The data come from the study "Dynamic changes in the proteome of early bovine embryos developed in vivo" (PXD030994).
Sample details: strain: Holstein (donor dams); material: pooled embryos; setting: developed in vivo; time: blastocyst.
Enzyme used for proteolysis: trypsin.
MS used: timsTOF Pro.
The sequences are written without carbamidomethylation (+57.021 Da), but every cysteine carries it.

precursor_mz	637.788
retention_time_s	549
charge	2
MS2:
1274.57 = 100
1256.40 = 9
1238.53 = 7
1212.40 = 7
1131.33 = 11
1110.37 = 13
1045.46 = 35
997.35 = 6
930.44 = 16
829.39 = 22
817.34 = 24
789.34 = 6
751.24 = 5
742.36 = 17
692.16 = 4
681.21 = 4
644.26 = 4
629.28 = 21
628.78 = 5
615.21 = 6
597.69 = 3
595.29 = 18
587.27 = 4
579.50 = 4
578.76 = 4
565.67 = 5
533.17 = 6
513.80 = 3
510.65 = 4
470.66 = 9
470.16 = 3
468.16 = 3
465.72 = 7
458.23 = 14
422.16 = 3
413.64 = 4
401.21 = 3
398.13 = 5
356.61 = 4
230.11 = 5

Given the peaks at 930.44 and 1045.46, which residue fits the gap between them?
Delta = 115.02; match: aspartate (D) (residue mass 115.03).

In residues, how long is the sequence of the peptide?
Residues: 11.

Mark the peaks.
230.11 -> b2+ | 401.21 -> y3+ | 458.23 -> y4+ | 465.72 -> y8++ | 578.76 -> y10-NH3++ | 587.27 -> y10++ | 595.29 -> y5+ | 628.78 -> p-H2O++ | 629.28 -> p-NH3++ | 742.36 -> y6+ | 817.34 -> b7+ | 829.39 -> y7+ | 930.44 -> y8+ | 1045.46 -> y9+ | 1274.57 -> p+

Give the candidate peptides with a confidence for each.
TQDTSFHGPER - near certain

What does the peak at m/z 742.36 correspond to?
For m/z 742.36, the assignment is y6+: the last 6 residues (FHGPER), charge 1+.

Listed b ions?
b2 and b7.

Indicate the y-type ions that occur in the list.
y3, y4, y5, y6, y7, y8, y9 and y10.